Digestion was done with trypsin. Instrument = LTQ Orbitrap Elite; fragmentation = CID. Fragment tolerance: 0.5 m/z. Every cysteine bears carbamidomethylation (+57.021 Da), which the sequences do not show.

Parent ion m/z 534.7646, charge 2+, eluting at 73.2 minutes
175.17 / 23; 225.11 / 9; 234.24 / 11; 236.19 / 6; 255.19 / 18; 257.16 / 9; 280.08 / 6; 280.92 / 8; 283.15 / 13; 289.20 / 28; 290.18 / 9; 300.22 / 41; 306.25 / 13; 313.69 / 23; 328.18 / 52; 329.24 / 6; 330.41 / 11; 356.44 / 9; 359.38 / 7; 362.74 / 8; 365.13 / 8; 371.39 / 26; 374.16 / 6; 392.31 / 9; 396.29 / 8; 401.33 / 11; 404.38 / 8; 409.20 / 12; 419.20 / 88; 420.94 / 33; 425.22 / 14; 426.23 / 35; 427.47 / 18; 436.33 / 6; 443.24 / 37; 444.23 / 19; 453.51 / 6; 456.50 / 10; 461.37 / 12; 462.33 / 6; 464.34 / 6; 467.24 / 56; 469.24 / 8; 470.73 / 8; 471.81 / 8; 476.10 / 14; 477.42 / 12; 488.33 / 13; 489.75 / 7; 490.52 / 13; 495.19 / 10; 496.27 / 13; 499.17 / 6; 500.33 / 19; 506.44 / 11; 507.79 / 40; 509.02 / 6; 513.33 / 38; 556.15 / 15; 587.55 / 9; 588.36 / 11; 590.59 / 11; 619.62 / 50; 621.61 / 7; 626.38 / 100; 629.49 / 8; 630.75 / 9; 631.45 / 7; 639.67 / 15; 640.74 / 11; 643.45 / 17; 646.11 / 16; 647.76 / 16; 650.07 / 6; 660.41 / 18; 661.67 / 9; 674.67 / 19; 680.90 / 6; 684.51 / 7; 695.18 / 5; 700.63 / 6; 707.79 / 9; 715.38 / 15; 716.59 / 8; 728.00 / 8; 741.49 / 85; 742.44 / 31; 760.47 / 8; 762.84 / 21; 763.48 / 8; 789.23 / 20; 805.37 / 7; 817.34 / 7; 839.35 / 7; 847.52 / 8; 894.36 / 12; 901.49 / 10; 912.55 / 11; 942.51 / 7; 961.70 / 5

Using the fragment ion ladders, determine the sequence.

The precursor ion at m/z 534.7646 carries charge 2+, so its neutral mass is 1067.515 Da.

y-ion series, C-terminus onward, starting at 19.018 (water plus a proton):
y1 175.17: +156.15 = R
y2 289.20: +114.03 = N
y3 426.23: +137.03 = H
y4 513.33: +87.10 = S
y5 626.38: +113.05 = L/I
y6 741.49: +115.11 = D
What is left from the last y ion to MH+: 327.03 = a stretch of undetermined residues

From a start of one proton (1.007), the b ions read from the N-terminal end:
b? 328.18: +327.17 = a stretch of undetermined residues
b? 443.24: +115.06 = D
b? 643.45: +200.21 = tentatively A + E, or L/I + S, or T + V, order unknown
b? 894.36: +250.91 = tentatively H + N, order unknown
Delta mass, final b ion to full peptide (MH+ minus water): 156.15 = R

Reading, N- to C-terminus: {327.17}DLSHNR (unresolved stretches are given as masses). Any L could be I.

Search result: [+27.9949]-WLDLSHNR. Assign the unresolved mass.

327.17 Da is [+27.9949]-WL, whose residues add up to 327.158.
Total: 1067.515 Da calculated, 1067.515 Da from the precursor.

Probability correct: 0.90
Fragment matches: 175.17 -> y1 | 257.16 -> y4++ | 289.20 -> y2 | 300.22 -> a2 | 313.69 -> y5++ | 328.18 -> b2 | 371.39 -> y6++ | 409.20 -> y3-NH3 | 425.22 -> b3-H2O | 426.23 -> y3 | 443.24 -> b3 | 496.27 -> y4-NH3 | 513.33 -> y4 | 626.38 -> y5 | 643.45 -> b5 | 741.49 -> y6 | 742.44 -> y6 13C | 894.36 -> b7